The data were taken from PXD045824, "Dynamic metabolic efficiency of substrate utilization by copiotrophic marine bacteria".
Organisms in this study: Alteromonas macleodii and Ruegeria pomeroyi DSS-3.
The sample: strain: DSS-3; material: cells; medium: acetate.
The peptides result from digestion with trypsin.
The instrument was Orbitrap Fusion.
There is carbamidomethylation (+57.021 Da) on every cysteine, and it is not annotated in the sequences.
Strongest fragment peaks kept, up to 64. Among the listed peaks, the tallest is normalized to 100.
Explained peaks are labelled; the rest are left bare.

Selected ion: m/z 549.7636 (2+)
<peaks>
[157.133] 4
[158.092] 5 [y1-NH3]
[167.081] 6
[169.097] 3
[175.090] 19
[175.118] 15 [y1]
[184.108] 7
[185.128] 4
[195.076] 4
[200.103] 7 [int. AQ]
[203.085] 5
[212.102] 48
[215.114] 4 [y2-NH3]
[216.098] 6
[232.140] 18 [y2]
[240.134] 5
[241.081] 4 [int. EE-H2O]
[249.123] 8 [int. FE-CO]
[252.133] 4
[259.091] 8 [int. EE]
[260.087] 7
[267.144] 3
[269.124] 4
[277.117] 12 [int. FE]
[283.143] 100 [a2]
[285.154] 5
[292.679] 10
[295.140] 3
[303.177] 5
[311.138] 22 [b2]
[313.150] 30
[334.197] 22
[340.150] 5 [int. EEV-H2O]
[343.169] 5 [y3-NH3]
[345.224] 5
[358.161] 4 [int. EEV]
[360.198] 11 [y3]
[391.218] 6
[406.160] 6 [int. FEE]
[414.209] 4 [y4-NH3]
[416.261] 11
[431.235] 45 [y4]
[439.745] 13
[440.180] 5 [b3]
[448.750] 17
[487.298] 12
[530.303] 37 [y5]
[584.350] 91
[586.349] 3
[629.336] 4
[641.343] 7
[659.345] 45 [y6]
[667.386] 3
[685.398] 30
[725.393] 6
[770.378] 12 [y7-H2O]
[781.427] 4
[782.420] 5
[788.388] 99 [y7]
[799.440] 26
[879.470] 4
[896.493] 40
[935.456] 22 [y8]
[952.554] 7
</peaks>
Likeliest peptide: YFEEVAQGR
Posterior probability: 0.99
Modified residues: none
Precursor error: -1.4 ppm
Share of listed intensity explained: 50%
Cleavages seen: 8 of 8
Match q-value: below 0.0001
Taxon: Ruegeria pomeroyi
Observed mass: 1097.513 Da
Order not fixed by the main ion series: none